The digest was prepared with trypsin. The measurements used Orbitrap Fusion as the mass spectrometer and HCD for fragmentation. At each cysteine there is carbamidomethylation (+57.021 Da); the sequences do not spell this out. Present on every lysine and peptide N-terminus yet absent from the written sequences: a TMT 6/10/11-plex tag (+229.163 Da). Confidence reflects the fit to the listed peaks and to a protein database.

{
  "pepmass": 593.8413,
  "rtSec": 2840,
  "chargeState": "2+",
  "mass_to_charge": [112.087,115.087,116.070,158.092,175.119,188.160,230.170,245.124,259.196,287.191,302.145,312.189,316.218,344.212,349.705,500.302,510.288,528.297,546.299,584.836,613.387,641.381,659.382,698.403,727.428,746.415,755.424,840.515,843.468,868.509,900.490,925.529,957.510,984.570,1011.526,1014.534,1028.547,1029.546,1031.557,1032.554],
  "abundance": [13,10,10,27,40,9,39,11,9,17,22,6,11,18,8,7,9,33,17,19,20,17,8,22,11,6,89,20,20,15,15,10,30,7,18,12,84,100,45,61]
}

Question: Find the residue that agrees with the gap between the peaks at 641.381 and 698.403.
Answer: Delta = 57.022; match: glycine (G) (residue mass 57.021).

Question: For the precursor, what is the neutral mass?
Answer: 1185.668 Da, where the mass equals 2 times (m/z − 1.00728).

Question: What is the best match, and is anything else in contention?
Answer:
1) GGPSLGGIGSR 99%

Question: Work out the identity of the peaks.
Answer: y1 +R at 175.12 | y6 at 546.30 | y7 +L at 659.38 | y8 +S at 746.42 | y9 +P at 843.47 | y10 +G at 900.49 | b1 +G at 287.19 | b2 +G at 344.21 | b4 +PS at 528.30 | b5 +L at 641.38 | b6 +G at 698.40 | b7 +G at 755.42 | b8 +I at 868.51 | b9 +G at 925.53 | y1-NH3 at 158.09 | y2-NH3 at 245.12 | y3-NH3 at 302.15 | b4-H2O at 510.29 | a1 at 259.20 | a2 at 316.22 | a4 at 500.30 | a5 at 613.39 | a7 at 727.43 | a8 at 840.52 | precursor-H2O++ at 584.84 | imm R-NH3 at 112.09 | tag ion at 230.17

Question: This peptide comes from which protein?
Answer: Coatomer subunit delta (deltaCOP, Q9W555), residues 177 to 187 (other genes whose proteins hold it: 1).

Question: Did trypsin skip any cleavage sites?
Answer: No missed sites.

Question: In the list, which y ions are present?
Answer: y1, y6, y7, y8, y9 and y10.